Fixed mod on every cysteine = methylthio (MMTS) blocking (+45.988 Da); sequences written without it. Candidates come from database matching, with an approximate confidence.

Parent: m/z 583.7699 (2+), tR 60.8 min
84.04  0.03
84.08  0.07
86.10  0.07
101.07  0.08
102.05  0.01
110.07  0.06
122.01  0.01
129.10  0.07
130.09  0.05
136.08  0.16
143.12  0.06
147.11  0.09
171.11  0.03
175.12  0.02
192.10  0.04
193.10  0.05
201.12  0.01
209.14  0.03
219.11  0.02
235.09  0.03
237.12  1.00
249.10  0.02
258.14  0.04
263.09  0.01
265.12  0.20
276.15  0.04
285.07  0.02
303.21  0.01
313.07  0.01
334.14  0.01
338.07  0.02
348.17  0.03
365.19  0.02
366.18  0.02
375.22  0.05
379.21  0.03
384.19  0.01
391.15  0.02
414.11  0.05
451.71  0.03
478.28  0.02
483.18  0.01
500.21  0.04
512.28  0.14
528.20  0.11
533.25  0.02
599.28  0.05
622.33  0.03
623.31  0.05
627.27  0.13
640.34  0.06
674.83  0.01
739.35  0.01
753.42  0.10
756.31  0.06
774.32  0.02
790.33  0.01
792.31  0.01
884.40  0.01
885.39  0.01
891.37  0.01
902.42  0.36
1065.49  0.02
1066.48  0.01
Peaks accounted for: 84.04 = immonium E-H2O, 84.08 = immonium K-NH3, 86.10 = immonium L/I, 101.07 = immonium Q, 102.05 = immonium E, 110.07 = immonium H, 129.10 = y1-H2O, 130.09 = y1-NH3, 136.08 = immonium Y, 147.11 = y1, 235.09 = int(CL-CO), 237.12 = a2, 258.14 = y2-H2O, 263.09 = int(CL), 265.12 = b2, 276.15 = y2, 285.07 = int(YC-CO), 313.07 = int(YC), 348.17 = int(HVE-H2O), 365.19 = int(QHV), 366.18 = int(HVE), 375.22 = y3, 379.21 = int(LQH), 391.15 = int(CLQ), 414.11 = b3, 451.71 = y7²⁺, 478.28 = int(LQHV), 512.28 = y4, 528.20 = int(CLQH), 533.25 = y8²⁺, 622.33 = y5-H2O, 623.31 = y5-NH3, 640.34 = y5, 753.42 = y6, 792.31 = b6, 884.40 = y7-H2O, 885.39 = y7-NH3, 891.37 = b7, 902.42 = y7, 1065.49 = y8
Peptide: TYCLQHVEK
Est. probability: 0.99
Calculated monoisotopic mass: 1165.5260 Da; Backbone bonds with an ion: 8 of 8; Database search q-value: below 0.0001; From protein: Phosphomannomutase (SEC53, P07283); Location: 197-205; Organism: Saccharomyces cerevisiae; Measured neutral mass: 1165.525 Da; Order taken from the database: none

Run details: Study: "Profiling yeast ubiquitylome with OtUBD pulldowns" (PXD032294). The sample material stems from Saccharomyces cerevisiae. Conditions of this sample: material: whole cell lysate, affinity pulldown eluate; medium: YPD; time: mid-exponential phase. The protease here was trypsin. The data come from Q Exactive.